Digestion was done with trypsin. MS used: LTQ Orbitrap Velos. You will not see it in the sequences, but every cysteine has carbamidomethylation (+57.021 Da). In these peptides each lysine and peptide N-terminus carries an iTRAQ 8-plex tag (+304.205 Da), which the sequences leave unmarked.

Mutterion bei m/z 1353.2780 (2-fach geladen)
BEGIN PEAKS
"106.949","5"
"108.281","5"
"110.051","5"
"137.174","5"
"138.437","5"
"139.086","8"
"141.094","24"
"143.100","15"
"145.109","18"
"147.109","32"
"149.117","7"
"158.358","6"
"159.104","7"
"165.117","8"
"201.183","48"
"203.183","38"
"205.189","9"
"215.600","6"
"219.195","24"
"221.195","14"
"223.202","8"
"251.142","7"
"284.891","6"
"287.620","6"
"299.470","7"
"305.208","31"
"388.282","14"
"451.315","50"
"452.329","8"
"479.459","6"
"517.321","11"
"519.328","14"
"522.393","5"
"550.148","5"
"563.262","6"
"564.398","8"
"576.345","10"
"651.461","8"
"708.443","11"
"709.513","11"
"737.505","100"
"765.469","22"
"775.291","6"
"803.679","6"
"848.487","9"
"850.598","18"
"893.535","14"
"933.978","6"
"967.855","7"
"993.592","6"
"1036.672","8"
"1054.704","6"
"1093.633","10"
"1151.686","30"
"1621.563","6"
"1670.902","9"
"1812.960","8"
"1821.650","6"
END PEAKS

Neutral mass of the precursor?
The m/z less the proton mass (1.00728), all multiplied by 2, is 2704.541 Da.

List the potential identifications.
1) KIWDSTSSVTVQGGSLK, firm

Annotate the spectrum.
451.315 y1; 564.398 y2; 708.443 y4; 765.469 y5; 893.535 y6; 1093.633 y8; 737.505 b1; 850.598 b2; 1036.672 b3; 1151.686 b4; 848.487 b10-H2O²⁺; 709.513 a1; 305.208 intact tag

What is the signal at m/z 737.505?
At m/z 737.505: b1, corresponding to the first residue (K), charge 1+.

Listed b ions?
b1, b2, b3 and b4.

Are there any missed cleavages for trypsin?
The number of missed sites is 1: after K1.

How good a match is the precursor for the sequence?
Against the calculated m/z of 1353.2837, the error is -4.2 ppm.